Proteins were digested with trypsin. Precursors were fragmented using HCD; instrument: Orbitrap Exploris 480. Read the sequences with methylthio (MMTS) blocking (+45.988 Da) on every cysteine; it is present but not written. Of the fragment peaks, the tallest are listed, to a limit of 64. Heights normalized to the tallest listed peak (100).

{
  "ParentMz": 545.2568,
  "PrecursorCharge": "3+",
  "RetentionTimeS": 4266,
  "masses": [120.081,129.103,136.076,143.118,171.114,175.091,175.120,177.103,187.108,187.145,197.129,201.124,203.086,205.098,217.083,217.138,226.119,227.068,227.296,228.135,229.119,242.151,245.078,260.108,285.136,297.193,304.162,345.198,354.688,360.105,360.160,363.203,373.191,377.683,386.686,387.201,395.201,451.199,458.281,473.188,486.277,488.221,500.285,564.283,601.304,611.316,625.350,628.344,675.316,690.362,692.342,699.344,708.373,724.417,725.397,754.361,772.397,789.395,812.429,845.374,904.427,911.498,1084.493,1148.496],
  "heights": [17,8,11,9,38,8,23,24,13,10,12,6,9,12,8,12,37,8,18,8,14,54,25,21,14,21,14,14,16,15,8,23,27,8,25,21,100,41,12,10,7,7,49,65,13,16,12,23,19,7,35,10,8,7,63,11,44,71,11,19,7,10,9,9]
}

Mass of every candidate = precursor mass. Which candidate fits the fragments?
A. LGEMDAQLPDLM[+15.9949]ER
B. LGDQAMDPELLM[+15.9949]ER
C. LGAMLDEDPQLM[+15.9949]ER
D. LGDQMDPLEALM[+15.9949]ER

C
Totals of matched b and y ions: 5 for A, 5 for B, 15 for C and 5 for D.

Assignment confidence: 99%
Fragment annotation: 143.118 -> a2, 171.114 -> b2, 175.091 -> int. AM-CO, 175.120 -> y1, 201.124 -> int. LD-CO, 203.086 -> int. AM, 217.083 -> int. DE-CO, 226.119 -> int. PQ, 227.068 -> int. DE-H2O, 229.119 -> int. LD, 242.151 -> b3, 245.078 -> int. DE, 260.108 -> int. GAM, 304.162 -> y2, 345.198 -> a4, 360.105 -> int. DED, 360.160 -> int. MLD, 363.203 -> y6-CH4SO^2, 373.191 -> b4, 386.686 -> y6-NH3^2, 387.201 -> y3-CH4SO, 395.201 -> y6^2, 451.199 -> y3, 458.281 -> a5, 473.188 -> int. LDED, 486.277 -> b5, 500.285 -> y4-CH4SO, 564.283 -> y4, 601.304 -> b6, 628.344 -> y5-CH4SO, 675.316 -> y5-NH3, 692.342 -> y5, 725.397 -> y6-CH4SO, 789.395 -> y6, 845.374 -> b8, 904.427 -> y7, 1084.493 -> y9-CH4SO, 1148.496 -> y9